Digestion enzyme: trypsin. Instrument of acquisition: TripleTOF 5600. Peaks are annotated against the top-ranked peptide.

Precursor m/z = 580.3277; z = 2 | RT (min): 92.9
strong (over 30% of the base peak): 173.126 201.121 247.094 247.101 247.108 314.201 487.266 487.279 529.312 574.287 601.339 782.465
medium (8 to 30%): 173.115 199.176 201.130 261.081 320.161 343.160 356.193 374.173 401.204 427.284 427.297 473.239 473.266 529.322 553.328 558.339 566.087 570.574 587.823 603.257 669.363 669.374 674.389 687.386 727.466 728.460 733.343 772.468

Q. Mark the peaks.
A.
247.101	y2
473.266	y4
733.343	y6
201.121	b2
314.201	b3
427.297	b4
558.339	b5
687.386	b6
343.160	y3-NH3
669.363	b6-H2O
173.126	a2
374.173	internal IME

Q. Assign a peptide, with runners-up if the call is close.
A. TVLIMELINN
Conf.: 0.98

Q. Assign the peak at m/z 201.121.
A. Ion: b2. m/z: 201.121. Corresponds to the first 2 residues (TV), charge 1+.

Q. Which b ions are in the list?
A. b2, b3, b4, b5 and b6.

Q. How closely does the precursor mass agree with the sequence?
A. Calculated m/z 580.3232 implies an error of +7.8 ppm.

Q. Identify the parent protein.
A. ATP synthase subunit beta, chloroplastic (atpB, P06541), residues 169 to 178 (shared; other genes: 8).